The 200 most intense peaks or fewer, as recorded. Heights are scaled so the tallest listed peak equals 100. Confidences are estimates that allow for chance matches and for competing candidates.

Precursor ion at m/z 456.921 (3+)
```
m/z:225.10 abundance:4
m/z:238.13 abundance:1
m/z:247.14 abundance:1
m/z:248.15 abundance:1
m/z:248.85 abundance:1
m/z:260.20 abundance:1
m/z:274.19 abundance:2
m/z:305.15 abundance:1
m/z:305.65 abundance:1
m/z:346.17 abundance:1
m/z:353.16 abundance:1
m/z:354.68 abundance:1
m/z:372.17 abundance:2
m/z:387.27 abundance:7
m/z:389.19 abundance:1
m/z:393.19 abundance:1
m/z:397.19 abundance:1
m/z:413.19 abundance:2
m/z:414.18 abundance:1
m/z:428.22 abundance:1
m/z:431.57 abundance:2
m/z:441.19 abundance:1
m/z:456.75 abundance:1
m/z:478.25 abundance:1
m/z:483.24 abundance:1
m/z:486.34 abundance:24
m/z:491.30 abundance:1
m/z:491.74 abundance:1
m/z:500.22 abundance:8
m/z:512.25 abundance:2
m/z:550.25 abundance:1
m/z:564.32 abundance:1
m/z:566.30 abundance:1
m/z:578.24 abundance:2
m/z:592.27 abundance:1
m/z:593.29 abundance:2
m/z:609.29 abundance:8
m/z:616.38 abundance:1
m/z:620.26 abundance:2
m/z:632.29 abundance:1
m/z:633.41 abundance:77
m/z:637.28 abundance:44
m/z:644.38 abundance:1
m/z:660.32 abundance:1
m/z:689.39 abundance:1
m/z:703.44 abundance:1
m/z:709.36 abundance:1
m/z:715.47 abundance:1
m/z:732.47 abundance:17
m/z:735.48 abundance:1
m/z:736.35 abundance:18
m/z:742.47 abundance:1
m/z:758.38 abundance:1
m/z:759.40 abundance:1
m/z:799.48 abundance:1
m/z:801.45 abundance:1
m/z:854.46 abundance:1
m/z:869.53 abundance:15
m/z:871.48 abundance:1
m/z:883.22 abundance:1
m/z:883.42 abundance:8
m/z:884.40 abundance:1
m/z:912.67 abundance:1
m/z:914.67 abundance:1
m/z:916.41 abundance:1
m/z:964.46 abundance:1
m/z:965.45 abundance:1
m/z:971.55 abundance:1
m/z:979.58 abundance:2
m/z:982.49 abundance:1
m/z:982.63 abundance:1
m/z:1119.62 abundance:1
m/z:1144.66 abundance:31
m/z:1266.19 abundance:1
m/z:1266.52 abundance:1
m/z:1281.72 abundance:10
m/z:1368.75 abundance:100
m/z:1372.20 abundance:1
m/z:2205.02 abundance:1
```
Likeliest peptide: SHFQHVFVIVR
Match probability: 0.99
Lower-ranked matches: -
Modified residues: none
Calculated mass: 1367.7462 Da
Intensity explained: 91%
Bonds covered: 9 of 10
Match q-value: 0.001
Source protein: Signal-induced proliferation-associated 1-like protein 1 (Sipa1l1, Q8C0T5)
Position in protein: 730-740
Taxon: Mus musculus
Order not fixed by the main ion series: V10-R11
Annotation: 225.10 (b2), 247.14 (VF internal), 274.19 (y2), 372.17 (b3), 387.27 (y3), 413.19 (HFQ internal), 483.24 (b8-17(2+)), 486.34 (y4), 500.22 (b4), 550.25 (HFQH internal), 564.32 (y9-17(2+)), 609.29 (a5), 616.38 (y5-17), 620.26 (b5-17), 633.41 (y5), 637.28 (b5), 732.47 (y6), 736.35 (b6), 869.53 (y7), 883.42 (b7), 965.45 (b8-17), 982.49 (b8), 1144.66 (y9), 1281.72 (y10), 1368.75 (precursor)

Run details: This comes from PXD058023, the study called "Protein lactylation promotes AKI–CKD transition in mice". Sample organism: Mus musculus. Recorded for this sample: material: kidney. Protein cleavage by trypsin. Analysis was carried out on timsTOF Pro. Multiply charged fragments may be listed at their singly charged m/z, since the data were charge-deconvoluted.